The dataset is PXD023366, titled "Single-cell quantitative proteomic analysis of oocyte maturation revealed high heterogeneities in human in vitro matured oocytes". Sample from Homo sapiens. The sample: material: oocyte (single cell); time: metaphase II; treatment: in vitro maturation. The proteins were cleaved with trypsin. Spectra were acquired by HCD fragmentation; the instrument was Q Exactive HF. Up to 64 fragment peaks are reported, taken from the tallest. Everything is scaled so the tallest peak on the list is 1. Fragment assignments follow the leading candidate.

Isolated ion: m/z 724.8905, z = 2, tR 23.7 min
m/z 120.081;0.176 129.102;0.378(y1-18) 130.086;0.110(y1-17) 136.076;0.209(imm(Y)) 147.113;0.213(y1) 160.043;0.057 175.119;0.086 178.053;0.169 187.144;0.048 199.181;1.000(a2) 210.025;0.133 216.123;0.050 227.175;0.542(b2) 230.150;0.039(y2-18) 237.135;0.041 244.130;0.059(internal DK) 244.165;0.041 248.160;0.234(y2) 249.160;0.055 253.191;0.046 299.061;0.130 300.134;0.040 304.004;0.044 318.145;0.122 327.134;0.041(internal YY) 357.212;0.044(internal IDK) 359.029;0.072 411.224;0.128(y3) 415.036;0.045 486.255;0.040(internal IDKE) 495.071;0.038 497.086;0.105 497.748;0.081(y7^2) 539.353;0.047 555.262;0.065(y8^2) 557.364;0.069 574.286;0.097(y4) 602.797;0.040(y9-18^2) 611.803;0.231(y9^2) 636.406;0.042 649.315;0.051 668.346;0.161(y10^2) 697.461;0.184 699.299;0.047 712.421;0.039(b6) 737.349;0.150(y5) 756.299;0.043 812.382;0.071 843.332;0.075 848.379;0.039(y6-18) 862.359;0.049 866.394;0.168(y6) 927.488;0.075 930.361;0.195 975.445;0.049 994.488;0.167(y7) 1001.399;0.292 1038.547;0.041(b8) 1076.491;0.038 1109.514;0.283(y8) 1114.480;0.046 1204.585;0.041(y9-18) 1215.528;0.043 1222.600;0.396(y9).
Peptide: IIIDKEYYYTK
Confidence in the match: very strong, 99%
Lower-ranked matches: -
PTMs: none | Calculated mass: 1447.7599 Da | Precursor error: +4.5 ppm | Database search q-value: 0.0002 | Organism: Homo sapiens
Probably mixed in: FSTIASSYEEC(+57.02)R, charge 2, m/z 725.32; its peaks: y1 175.119, y5 756.299, y6 843.332, y7 930.361, y8 1001.399, y9 1114.480, y10 1215.528